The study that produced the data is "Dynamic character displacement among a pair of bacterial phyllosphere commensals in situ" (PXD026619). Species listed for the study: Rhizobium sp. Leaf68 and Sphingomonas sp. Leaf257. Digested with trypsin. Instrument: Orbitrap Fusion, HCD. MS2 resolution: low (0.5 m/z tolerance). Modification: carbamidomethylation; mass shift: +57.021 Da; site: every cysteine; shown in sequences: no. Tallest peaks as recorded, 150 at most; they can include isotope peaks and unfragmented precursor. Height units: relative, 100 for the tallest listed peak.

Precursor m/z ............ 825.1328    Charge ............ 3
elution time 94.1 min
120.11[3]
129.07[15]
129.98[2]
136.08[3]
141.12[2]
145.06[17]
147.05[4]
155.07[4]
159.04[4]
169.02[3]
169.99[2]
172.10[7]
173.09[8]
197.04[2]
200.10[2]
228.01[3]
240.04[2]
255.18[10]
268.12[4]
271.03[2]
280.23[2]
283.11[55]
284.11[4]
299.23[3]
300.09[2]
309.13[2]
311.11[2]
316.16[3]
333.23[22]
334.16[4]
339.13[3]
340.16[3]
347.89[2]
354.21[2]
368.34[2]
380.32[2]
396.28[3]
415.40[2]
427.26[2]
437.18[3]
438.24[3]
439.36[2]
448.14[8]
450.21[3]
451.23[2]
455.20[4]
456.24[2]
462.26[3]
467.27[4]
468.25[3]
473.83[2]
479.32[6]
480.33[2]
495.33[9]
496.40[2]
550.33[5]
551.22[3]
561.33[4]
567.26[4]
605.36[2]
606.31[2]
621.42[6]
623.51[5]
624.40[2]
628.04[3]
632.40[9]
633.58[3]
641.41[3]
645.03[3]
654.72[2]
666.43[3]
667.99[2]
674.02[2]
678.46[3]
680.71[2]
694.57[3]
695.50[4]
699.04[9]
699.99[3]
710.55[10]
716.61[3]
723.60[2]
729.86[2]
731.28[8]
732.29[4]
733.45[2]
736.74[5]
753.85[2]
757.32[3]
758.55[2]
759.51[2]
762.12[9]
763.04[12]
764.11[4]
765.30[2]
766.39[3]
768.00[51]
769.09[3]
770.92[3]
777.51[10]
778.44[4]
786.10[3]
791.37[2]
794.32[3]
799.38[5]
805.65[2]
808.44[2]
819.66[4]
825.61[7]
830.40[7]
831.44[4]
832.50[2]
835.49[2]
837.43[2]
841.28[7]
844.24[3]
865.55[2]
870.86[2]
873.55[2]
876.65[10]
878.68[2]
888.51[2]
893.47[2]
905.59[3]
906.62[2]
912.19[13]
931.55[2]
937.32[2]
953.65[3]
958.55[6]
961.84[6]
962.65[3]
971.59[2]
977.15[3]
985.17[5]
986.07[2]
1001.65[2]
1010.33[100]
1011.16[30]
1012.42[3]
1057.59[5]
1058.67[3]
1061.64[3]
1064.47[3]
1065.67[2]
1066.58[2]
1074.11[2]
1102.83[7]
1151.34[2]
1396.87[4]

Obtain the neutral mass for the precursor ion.
2472.377 Da; that is (m/z − 1.00728) times 3.

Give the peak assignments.
y1 = 147.05, y2 = 333.23, y3 = 448.14, y4 = 561.33, y5 = 632.40, y6 = 731.28, y7 = 830.40, y8 = 958.55, y9 = 1057.59, y12 = 1396.87, y12^2+ = 699.04, y13^2+ = 763.04, y16^2+ = 876.65, y17^2+ = 912.19, y19^2+ = 1010.33, y22^3+ = 768.00, b2 = 173.09, b5 = 455.20, y1-H2O = 129.07, y20-H2O^3+ = 710.55, a2 = 145.06, W immonium = 159.04, y5 M+1 = 633.58, y6 M+1 = 732.29, y7 M+1 = 831.44, y9 M+1 = 1058.67

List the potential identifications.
{"TAPGQPVAAGVKPLEVQVVALDWK": 0.99}

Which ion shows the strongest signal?
Peak at m/z 1010.33, assigned y19^2+: the last 19 residues (PVAAGVKPLEVQVVALDWK), charge 2+.